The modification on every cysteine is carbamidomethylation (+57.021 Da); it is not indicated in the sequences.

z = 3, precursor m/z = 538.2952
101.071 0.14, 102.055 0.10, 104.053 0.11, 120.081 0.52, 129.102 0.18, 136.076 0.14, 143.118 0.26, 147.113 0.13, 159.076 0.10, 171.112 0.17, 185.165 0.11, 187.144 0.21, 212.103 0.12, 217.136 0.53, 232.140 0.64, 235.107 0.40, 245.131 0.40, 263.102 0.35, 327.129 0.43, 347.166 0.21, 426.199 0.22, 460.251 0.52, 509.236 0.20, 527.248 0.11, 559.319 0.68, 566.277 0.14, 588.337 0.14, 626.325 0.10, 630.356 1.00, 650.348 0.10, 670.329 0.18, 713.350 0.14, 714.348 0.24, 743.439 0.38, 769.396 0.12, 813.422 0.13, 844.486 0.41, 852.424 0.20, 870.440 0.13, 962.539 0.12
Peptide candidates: {"MIVPNDVTIAVIDGR": "secure, 99%"}
Error: -1.0 ppm; Bonds covered: 9 of 14; Species: Rhizobium johnstonii; Precursor neutral mass: 1611.864 Da; Order not shown by the fragments: M1-I2, V3-D6, G14-R15
Interpreted peaks: 630.356 y6; 559.319 y5; 232.140 y2; 217.136 a2; 460.251 y4; 327.129 internal PND; 844.486 y8; 245.131 b2; 743.439 y7; 143.118 internal AV-CO; 426.199 internal VPND; 347.166 y3; 852.424 b8-H2O; 670.329 b6; 171.112 internal AV; 870.440 b8; 212.103 internal PN; 769.396 b7; 527.248 internal PNDVT; 104.053 Imm-M

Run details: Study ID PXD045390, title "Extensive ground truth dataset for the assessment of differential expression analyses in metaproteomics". Peptides were produced with trypsin as the protease. Mass spectrometer Orbitrap Exploris 480, fragmentation HCD.